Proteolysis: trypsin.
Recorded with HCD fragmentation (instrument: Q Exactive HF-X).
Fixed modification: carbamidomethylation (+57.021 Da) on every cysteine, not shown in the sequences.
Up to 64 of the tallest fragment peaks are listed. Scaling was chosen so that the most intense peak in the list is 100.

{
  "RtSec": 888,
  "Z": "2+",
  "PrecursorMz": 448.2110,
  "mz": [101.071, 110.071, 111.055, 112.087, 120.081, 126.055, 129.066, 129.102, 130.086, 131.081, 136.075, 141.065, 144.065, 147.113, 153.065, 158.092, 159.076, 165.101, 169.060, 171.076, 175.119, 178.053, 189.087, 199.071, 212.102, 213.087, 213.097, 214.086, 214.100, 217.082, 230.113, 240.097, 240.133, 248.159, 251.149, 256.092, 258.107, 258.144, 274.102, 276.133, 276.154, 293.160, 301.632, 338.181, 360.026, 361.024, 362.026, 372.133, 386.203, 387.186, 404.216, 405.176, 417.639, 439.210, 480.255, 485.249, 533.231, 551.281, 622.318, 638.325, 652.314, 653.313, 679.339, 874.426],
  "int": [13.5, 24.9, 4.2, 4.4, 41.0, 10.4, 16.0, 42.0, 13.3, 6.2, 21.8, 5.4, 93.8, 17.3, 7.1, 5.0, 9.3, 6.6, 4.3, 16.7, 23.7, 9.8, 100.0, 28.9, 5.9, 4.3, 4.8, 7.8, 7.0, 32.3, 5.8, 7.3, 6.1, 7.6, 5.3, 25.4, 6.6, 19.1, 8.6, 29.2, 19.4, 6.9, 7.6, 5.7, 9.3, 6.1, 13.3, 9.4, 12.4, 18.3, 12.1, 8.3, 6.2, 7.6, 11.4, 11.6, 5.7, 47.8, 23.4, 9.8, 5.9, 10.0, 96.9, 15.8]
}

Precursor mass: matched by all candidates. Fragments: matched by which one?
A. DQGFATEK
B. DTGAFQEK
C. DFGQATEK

Result: B, DTGAFQEK.

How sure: 99%
What each peak is:
Q immonium: 101.071
F immonium: 120.081
internal GA: 129.066
y1-H2O: 129.102
y1-NH3: 130.086
internal TG-CO: 131.081
internal TG-H2O: 141.065
y1: 147.113
internal TG: 159.076
a2: 189.087
b2-H2O: 199.071
internal TGA-H2O: 212.102
b2: 217.082
internal TGA: 230.113
internal QE-H2O: 240.097
b3-H2O: 256.092
internal QE: 258.107
y2-H2O: 258.144
b3: 274.102
internal FQ: 276.133
y2: 276.154
y3-H2O: 386.203
y3-NH3: 387.186
y3: 404.216
internal FQE: 405.176
prec-H2O++: 439.210
y4: 551.281
y5: 622.318
y6: 679.339